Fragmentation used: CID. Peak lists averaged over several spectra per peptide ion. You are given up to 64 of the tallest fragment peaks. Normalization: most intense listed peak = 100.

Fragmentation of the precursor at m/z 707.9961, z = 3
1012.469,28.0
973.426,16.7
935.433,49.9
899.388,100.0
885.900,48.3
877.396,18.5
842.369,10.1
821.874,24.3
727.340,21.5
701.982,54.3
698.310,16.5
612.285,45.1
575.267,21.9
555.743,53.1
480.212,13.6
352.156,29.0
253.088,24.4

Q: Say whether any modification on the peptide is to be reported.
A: No, nothing to report.

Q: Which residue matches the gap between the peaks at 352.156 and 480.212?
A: Gap 128.056: glutamine (Q), residue mass 128.059.

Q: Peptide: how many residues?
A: The peptide is 17 residues long.

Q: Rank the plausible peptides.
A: DHVQTYTQHIGDFNYQR
Certainty: 99%
Close rivals: n/a

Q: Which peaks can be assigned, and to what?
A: y_7 at 899.388, parent-H2O^3 at 701.982, b_9^2 at 555.743, y_15^2 at 935.433, y_14^2 at 885.900, b_10^2 at 612.285, b_3 at 352.156, y_8 at 1012.469, b_2 at 253.088, y_13^2 at 821.874, y_9^2 at 575.267, y_5 at 727.340, y_14-NH3^2 at 877.396, b_8 at 973.426, b_12^2 at 698.310, b_4 at 480.212, y_6 at 842.369

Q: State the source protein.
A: Lon protease homolog, mitochondrial (LON2, P93648), residues 244 to 260.

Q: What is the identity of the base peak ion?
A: Ion: y_7. m/z: 899.388. Corresponds to the last 7 residues (GDFNYQR), charge 1+.

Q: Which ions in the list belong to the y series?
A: y5, y6, y7, y8, y9, y13, y14 and y15.